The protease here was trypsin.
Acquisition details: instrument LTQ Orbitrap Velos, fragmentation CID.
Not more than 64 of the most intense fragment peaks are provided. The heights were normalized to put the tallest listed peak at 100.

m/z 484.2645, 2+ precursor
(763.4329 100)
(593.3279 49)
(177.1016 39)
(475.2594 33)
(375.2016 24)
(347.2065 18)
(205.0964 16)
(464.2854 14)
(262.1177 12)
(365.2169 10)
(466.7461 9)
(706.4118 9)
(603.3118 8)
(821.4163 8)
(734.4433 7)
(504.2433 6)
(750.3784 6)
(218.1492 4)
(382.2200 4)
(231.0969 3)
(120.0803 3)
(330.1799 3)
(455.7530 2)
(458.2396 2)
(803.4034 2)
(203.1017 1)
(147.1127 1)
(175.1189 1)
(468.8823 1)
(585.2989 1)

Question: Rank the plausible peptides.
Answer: GFGLEVFAK
Assignment confidence: 99%

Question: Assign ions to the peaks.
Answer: 763.4329 is y7; 593.3279 is y5; 177.1016 is a2; 475.2594 is precursor-H2O 2+; 375.2016 is b4; 347.2065 is y3-H2O; 205.0964 is b2; 464.2854 is y4; 262.1177 is b3; 365.2169 is y3; 706.4118 is y6; 603.3118 is b6; 821.4163 is b8; 504.2433 is b5; 750.3784 is b7; 218.1492 is y2; 382.2200 is y7 2+; 120.0803 is imm. F; 455.7530 is y8 2+; 803.4034 is b8-H2O; 147.1127 is y1; 585.2989 is b6-H2O

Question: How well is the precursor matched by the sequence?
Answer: The theoretical m/z is 484.2660, which gives an error of -3.1 ppm.

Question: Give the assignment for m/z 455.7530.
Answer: The signal at m/z 455.7530 corresponds to y8 2+, namely the last 8 residues (FGLEVFAK), charge 2+.

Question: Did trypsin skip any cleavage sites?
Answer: Zero.

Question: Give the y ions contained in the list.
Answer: y1, y2, y3, y4, y5, y6, y7 and y8.